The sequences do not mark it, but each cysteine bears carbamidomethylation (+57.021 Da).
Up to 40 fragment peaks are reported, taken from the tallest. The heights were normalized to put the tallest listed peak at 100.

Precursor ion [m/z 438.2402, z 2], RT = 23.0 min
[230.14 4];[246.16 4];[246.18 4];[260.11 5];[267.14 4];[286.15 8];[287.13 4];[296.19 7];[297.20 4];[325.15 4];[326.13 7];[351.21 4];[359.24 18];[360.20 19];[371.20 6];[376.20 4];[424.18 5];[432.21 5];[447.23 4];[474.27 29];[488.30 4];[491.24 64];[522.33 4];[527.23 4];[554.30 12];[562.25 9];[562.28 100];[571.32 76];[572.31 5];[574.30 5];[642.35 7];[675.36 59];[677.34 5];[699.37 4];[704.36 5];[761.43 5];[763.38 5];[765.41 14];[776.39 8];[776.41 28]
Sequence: VTLAMGAGR - very high, 99%
Calculated monoisotopic mass: 874.4695 Da
Intensity explained: 50%
Bonds covered: 5 of 8
Protein: Glucan 1,4-beta-glucosidase (CCNA_00839, A0A0H3C7X7)
Taxon: Caulobacter vibrioides
Observed mass: 874.466 Da
Peaks accounted for: 260.11 int AMG, 286.15 y(3)-NH3, 360.20 y(4), 491.24 y(5), 562.28 y(6), 675.36 y(7), 776.41 y(8)

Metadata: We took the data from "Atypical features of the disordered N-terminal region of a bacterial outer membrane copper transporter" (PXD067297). The origin of the sample is Caulobacter vibrioides NA1000. For digestion, trypsin was used. The data come from timsTOF Pro.